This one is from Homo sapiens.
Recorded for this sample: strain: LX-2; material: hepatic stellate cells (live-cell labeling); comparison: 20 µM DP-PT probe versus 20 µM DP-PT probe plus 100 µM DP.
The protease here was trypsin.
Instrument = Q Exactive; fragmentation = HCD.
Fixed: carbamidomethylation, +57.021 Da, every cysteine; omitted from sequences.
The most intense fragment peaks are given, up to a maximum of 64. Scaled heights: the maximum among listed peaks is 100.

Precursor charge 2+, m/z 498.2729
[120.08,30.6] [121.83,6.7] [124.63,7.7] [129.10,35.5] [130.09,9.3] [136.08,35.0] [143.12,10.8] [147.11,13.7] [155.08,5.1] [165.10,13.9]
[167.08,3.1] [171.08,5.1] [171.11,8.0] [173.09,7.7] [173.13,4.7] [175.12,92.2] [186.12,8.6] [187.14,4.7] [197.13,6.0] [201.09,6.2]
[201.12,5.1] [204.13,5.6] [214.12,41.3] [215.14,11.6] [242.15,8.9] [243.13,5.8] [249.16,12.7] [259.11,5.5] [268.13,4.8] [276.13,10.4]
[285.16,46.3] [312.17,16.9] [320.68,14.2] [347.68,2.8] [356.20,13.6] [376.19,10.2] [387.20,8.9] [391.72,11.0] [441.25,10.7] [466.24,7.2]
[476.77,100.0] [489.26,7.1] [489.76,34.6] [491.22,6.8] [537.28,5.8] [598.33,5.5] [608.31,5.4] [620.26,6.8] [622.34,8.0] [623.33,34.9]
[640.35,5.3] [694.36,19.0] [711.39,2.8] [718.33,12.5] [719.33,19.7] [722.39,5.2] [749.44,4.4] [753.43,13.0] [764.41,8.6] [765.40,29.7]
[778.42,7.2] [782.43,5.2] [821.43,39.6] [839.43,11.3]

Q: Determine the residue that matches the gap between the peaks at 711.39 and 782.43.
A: The step is 71.04; alanine (A) has residue mass 71.04 and matches it.

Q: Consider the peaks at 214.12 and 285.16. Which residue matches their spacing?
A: The step is 71.04; alanine (A) has residue mass 71.04 and matches it.

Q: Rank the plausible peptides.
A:
#1 (+43.01)-AVAAPRPDR [85%]

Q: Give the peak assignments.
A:
ion	m/z
internal VA-CO	143.12
internal VA	171.11
y1	175.12
a2	186.12
b2	214.12
internal VAA	242.15
b3	285.16
y5-NH3 2+	312.17
y5 2+	320.68
y6-NH3 2+	347.68
y3	387.20
y7 2+	391.72
y8 2+	441.25
internal PRPD	466.24
precursor-H2O 2+	489.26
precursor-NH3 2+	489.76
y5-H2O	622.34
y5-NH3	623.33
y5	640.35
y6-NH3	694.36
y6	711.39
y7-H2O	764.41
y7-NH3	765.40
y7	782.43
b8	821.43

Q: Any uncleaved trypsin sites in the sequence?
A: No site was missed.